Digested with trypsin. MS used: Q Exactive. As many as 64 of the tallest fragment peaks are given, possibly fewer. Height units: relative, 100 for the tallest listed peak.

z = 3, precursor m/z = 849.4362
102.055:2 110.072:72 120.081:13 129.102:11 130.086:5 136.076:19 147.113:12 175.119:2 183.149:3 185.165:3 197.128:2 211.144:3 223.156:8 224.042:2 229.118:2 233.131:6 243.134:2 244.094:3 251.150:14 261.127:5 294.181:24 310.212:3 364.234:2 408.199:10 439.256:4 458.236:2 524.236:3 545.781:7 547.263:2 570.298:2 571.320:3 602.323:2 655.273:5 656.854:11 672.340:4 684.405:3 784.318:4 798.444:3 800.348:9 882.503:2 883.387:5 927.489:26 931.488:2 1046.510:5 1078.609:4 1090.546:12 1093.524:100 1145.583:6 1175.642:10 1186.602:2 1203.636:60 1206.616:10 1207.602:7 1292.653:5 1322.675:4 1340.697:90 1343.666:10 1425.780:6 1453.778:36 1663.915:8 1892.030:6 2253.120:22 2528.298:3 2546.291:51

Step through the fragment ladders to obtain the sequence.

In neutral form, the 3+ precursor at m/z 849.4362 has a mass of 2545.287 Da.

y fragments, read from the C-terminus, starting with one water and one proton (19.018):
y1 147.113: +128.095 = K
y2 294.181: +147.068 = F
y4 524.236: +230.055 = a gap consistent with D + D
y5 655.273: +131.037 = M
y6 784.318: +129.045 = E
y7 883.387: +99.069 = V
y9 1093.524: +210.137 = a gap, perhaps L/I + P
y10 1206.616: +113.092 = L/I
y11 1343.666: +137.050 = H
What is left from the last y ion to MH+: 1202.63 = a stretch of undetermined residues

We read the b series from the N-terminus, starting from a proton (1.007):
b? 458.236: +457.229 = a stretch of undetermined residues
b? 571.320: +113.084 = L/I
b? 684.405: +113.085 = L/I
b? 798.444: +114.039 = N
b? 927.489: +129.045 = E
b? 1090.546: +163.057 = Y
b? 1203.636: +113.090 = L/I
b? 1340.697: +137.061 = H
b? 1453.778: +113.081 = L/I
b? 1663.915: +210.137 = a gap, perhaps L/I + P
b? 1892.030: +228.115 = a gap, perhaps D + L/I, or E + V
b? 2253.120: +361.090 = a stretch of undetermined residues
Last b -> MH+ - H2O (whole peptide): 275.16 = a gap, perhaps F + K

Sequence with mass gaps: <gap 457.229>LLNEYLHL<gap 210.137>VEM<gap 230.055>FK. Any L could be I.

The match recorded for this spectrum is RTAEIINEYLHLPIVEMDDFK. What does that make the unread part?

- RTAE: calculated 457.228, observed 457.229
- PI: calculated 210.137, observed 210.137
- DD: calculated 230.054, observed 230.055
Peptide mass: 2545.289 Da (calculated).

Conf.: 0.99
Peak assignments: 102.055 imm(E); 110.072 imm(H); 120.081 imm(F); 129.102 y1-H2O+; 130.086 y1-NH3+; 136.076 imm(Y); 147.113 y1+; 183.149 int LP-CO; 211.144 int LP; 223.156 int LH-CO; 229.118 int VE; 243.134 int EI; 244.094 int NE; 251.150 int LH; 294.181 y2+; 310.212 int PIV; 364.234 int LHL; 439.256 int PIVE; 458.236 b4+; 524.236 y4+; 545.781 b9++; 547.263 y9++; 570.298 int PIVEM; 571.320 b5+; 602.323 b10++; 655.273 y5+; 672.340 y11++; 684.405 b6+; 784.318 y6+; 798.444 b7+; 883.387 y7+; 927.489 b8+; 1090.546 b9+; 1093.524 y9+; 1175.642 a10+; 1186.602 b10-NH3+; 1203.636 b10+; 1206.616 y10+; 1322.675 b11-H2O+; 1340.697 b11+; 1343.666 y11+; 1425.780 a12+; 1453.778 b12+; 1663.915 b14+; 1892.030 b16+; 2253.120 b19+; 2546.291 parent+